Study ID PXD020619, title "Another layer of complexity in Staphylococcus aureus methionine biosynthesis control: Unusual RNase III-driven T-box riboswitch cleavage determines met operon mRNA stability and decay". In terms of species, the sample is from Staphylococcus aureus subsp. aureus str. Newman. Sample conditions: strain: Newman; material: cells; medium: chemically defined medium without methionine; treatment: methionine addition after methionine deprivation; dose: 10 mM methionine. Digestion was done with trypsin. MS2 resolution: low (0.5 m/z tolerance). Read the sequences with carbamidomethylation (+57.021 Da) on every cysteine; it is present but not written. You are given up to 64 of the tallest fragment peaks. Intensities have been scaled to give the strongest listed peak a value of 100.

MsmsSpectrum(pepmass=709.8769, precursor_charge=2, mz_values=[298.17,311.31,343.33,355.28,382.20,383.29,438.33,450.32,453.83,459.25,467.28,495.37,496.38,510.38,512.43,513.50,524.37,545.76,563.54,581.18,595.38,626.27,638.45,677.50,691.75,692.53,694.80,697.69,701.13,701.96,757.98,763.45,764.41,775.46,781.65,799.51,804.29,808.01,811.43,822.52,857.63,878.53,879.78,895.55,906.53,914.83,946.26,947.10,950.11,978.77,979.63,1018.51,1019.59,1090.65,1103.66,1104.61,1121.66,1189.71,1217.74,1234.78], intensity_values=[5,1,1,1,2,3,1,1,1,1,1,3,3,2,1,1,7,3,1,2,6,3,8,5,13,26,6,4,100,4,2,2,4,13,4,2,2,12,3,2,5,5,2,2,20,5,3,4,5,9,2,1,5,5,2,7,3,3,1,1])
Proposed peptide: QTVAIMHNPEIR[+10.0083] - 0.99
Formula: C54[13C]6H101N15[15N]4O18S
Calculated monoisotopic mass: 1417.7375 Da
Mass error: +1.2 ppm
Bonds covered: 8 of 11
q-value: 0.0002
Protein: 2-dehydropantoate 2-reductase (panE, A0A0H3KJ19)
Residues: 184-195
Measured neutral mass: 1417.739 Da
Residues the ladder does not order: Q1-T2, P9-E10, I11-R12
Assigned peaks: [(298.17, "y2"), (382.20, "b4-H2O"), (383.29, "b4-NH3"), (495.37, "b5-H2O"), (496.38, "b5-NH3"), (510.38, "y8^2"), (524.37, "y4"), (545.76, "y9^2"), (595.38, "y10^2"), (638.45, "y5"), (701.13, "precursor-H2O^2"), (764.41, "b7-NH3"), (775.46, "y6"), (878.53, "b8-NH3"), (895.55, "b8"), (906.53, "y7"), (1019.59, "y8"), (1090.65, "y9"), (1104.61, "b10-NH3"), (1121.66, "b10"), (1189.71, "y10")]